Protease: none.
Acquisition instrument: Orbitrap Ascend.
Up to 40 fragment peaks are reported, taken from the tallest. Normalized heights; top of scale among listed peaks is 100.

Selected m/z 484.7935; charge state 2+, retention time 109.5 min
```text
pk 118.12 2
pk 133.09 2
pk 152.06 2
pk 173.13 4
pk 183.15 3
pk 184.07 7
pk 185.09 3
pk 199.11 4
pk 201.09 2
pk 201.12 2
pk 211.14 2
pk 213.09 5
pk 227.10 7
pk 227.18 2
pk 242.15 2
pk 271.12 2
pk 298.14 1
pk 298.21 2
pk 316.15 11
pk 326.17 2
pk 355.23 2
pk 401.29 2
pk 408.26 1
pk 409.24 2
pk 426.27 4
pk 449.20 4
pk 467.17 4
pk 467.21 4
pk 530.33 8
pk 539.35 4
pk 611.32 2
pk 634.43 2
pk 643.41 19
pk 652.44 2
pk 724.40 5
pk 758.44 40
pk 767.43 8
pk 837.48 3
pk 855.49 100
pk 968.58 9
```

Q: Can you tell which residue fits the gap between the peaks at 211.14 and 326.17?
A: The peaks are 115.03 apart, matching aspartate (D) with residue mass 115.03.

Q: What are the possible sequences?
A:
1. LPDLERLL (99%)

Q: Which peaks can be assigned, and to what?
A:
* 401.29 = y3+ +RLL
* 530.33 = y4+ +E
* 643.41 = y5+ +L
* 758.44 = y6+ +D
* 855.49 = y7+ +P
* 211.14 = b2+ +LP
* 326.17 = b3+ +D
* 724.40 = b6+ +LER
* 837.48 = b7+ +L
* 227.18 = y2-H2O+
* 183.15 = a2+
* 968.58 = precursor+
* 185.09 = int PD-CO
* 213.09 = int PD
* 611.32 = int PDLER

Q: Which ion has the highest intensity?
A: For m/z 855.49, the assignment is y7+: the last 7 residues (PDLERLL), charge 1+.

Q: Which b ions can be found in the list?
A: b2, b3, b6 and b7.

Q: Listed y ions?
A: y3, y4, y5, y6 and y7.